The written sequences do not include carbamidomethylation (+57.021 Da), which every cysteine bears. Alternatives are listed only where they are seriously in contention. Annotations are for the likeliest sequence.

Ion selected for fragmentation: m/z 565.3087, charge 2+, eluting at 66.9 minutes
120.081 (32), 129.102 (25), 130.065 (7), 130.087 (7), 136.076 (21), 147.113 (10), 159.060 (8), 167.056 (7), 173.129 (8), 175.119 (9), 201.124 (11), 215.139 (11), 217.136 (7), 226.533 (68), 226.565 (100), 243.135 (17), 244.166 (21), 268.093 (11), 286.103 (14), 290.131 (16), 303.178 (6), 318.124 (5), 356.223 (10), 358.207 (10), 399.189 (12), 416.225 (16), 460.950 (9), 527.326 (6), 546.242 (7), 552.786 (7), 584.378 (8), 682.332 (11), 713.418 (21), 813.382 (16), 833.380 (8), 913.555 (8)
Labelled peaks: y1-H2O 129.102, y1-NH3 130.087, y1 147.113, y2 244.166, b3-H2O 286.103, y3 358.207, b4-H2O 399.189, b5 546.242, y5 584.378, y6 713.418
Proposed peptides: {"(+42.01)-SSSIELINPK": "high"}
PTMs: acetylation on the N-terminus | Elemental formula: C49H84N12O18 | Intensity explained: 24% | Bond coverage: 5 of 9 | Precursor neutral mass: 1128.603 Da | Order not shown by the fragments: S1-I4

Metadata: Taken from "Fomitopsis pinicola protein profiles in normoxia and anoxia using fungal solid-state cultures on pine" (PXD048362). The sample is from Fomitopsis pinicola. Peptides were produced with trypsin as the protease. Instrument for these spectra: Orbitrap Exploris 480.